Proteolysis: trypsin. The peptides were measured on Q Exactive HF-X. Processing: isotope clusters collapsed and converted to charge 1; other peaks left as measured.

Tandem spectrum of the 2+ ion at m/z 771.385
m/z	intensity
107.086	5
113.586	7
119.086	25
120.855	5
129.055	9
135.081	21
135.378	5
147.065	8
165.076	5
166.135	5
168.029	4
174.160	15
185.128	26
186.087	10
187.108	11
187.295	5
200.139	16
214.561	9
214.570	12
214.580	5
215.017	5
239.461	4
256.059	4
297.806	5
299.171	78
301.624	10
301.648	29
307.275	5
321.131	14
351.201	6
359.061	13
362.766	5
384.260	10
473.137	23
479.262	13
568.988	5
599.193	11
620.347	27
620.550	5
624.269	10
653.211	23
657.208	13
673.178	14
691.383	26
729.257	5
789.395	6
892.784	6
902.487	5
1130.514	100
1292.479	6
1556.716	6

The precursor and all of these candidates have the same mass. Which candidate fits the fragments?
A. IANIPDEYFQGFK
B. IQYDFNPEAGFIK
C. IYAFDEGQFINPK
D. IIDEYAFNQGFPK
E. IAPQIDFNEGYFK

A = IANIPDEYFQGFK. The b and y ion matches total 6 for A, 0 for B, 0 for C, 0 for D and 1 for E.

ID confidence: high
Peak assignments:
185.128: b2
299.171: b3
351.201: y3
479.262: y4
789.395: y6
1130.514: y9